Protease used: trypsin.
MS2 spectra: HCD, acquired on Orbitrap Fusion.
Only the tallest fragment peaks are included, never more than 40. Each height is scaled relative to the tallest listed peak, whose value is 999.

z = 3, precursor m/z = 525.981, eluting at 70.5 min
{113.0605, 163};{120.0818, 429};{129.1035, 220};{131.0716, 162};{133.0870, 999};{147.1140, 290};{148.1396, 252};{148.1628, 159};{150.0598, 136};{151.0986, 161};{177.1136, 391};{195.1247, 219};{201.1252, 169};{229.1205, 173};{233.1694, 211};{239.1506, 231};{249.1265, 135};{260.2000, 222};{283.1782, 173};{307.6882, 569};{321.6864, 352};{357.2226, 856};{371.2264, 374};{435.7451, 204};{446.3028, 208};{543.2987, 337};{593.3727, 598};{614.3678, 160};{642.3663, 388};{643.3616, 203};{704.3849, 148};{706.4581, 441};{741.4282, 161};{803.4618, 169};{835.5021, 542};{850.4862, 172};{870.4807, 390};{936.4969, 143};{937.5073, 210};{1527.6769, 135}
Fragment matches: y1+ = 147.1140 | y2+ = 260.2000 | y4+ = 446.3028 | y5+ = 593.3727 | y6+ = 706.4581 | y7+ = 835.5021 | b4+ = 543.2987 | b5+ = 642.3663 | b5++ = 321.6864 | b6+ = 741.4282 | b7+ = 870.4807 | b7++ = 435.7451 | y1-H2O+ = 129.1035 | a5+ = 614.3678 | imm F = 120.0818
Best candidate: KREEVVEIFSVLK - 99%
PTMs: none
Formula: C72H122N18O21
Matched intensity: 42%
Bond coverage: 8 of 12
Observed mass: 1574.921 Da